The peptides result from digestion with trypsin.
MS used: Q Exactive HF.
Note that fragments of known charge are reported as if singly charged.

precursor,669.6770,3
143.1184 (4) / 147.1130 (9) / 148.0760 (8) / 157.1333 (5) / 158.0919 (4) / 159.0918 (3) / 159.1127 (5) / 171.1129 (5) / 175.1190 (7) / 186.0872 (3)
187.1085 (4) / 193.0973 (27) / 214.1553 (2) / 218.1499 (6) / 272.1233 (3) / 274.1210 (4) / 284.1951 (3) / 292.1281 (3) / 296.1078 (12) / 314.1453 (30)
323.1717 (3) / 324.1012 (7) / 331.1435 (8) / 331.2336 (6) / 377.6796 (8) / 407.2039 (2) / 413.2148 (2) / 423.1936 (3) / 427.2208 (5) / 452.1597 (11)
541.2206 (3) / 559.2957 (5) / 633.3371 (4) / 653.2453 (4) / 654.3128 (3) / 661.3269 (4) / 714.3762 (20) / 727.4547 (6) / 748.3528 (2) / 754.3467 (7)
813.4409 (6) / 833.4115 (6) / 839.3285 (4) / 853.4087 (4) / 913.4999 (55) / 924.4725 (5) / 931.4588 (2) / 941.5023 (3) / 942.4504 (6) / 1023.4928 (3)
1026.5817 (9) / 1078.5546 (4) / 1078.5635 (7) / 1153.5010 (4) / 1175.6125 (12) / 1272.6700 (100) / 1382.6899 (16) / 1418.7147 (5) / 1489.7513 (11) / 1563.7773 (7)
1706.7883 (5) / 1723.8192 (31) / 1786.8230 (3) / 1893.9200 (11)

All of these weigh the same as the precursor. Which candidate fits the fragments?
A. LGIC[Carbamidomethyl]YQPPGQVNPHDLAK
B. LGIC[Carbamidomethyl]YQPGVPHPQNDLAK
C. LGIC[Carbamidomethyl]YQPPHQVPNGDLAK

C, that is, LGIC[Carbamidomethyl]YQPPHQVPNGDLAK. Ion types: b and y; matched: 11 for A, 10 for B and 14 for C.

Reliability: 0.99
Explained peaks: 1272.6700: y12; 1723.8192: y15; 714.3762: y7; 1175.6125: y11; 296.1078: internal C[Carbamidomethyl]Y-CO; 452.1597: internal C[Carbamidomethyl]YQ; 1893.9200: y17; 147.1130: y1; 331.1435: internal GIC[Carbamidomethyl]; 1563.7773: y14; 1078.5635: y10; 324.1012: internal C[Carbamidomethyl]Y; 813.4409: y8; 218.1499: y2; 331.2336: y3; 559.2957: internal PPHQV; 1706.7883: y15-NH3; 171.1129: b2; 924.4725: y9-NH3; 853.4087: y15-H2O++; 143.1184: a2; 274.1210: internal IC[Carbamidomethyl]; 284.1951: b3; 941.5023: y9; 292.1281: internal YQ; 323.1717: internal QPP